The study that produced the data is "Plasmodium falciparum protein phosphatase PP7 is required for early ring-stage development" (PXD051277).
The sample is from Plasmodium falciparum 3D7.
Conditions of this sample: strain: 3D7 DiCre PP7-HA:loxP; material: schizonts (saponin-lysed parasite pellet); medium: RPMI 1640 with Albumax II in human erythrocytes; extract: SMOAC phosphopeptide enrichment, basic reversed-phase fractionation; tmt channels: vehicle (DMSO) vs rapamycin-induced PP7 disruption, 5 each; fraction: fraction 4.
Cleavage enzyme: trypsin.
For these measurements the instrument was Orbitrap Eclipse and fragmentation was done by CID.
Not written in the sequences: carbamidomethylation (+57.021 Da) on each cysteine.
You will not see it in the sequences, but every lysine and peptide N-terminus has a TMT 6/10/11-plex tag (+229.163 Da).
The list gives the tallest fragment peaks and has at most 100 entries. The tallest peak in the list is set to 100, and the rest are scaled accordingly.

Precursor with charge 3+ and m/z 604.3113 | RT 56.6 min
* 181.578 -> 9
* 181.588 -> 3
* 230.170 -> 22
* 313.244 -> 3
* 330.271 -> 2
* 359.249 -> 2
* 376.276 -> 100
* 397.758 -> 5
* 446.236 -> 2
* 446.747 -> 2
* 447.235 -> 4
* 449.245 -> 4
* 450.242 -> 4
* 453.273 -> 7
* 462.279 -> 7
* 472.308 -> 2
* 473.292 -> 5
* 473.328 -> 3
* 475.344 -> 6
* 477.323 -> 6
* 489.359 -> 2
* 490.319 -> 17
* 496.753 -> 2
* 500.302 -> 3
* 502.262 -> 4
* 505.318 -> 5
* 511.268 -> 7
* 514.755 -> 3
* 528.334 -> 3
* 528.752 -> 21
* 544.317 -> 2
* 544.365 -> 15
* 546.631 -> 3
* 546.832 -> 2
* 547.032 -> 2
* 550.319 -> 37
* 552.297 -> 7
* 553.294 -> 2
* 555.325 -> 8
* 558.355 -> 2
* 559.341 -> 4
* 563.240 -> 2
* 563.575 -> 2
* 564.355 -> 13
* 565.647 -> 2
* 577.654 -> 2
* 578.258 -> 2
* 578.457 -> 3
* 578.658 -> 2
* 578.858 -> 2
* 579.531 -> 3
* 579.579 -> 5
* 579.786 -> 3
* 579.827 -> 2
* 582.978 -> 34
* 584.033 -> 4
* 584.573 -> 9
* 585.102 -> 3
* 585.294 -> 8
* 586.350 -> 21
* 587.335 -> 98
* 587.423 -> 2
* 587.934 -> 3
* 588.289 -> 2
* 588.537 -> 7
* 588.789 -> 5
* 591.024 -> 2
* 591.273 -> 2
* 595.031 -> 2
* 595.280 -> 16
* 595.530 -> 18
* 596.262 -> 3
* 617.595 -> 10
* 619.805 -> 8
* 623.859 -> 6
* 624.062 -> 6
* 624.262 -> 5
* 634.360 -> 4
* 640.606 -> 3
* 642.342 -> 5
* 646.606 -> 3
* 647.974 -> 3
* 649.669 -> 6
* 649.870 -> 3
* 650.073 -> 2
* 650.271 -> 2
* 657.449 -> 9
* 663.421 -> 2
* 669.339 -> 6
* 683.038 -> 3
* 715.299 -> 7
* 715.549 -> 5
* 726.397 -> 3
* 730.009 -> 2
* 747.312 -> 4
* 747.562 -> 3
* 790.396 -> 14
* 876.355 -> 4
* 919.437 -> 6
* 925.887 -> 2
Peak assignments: y1 at 376.28, y2 at 475.34, y3 at 642.34, y5++ at 446.75, y6++ at 511.27, b5 at 790.40, b6 at 919.44, b7++ at 528.75, b8++ at 585.29, y1-NH3 at 359.25, y3-H3PO4 at 544.37, y4-H3PO4 at 657.45, y5-H3PO4++ at 397.76, y6-H3PO4++ at 462.28, y6-H2O++ at 502.26, b5-CH4SO at 726.40, b9-H3PO4++ at 619.81, b10-H3PO4++ at 669.34, parent-CH4SO+++ at 582.98, intact tag at 230.17
ID: M(ox)IANDEHIS(ph)VK (high)
Elemental formula: C69[13C]8H130N17[15N]2O26PS; Theoretical neutral mass: 1809.9102 Da; Intensity explained: 37%; Cleavages seen: 6 of 10; Organism: Plasmodium falciparum; Measured neutral mass: 1809.912 Da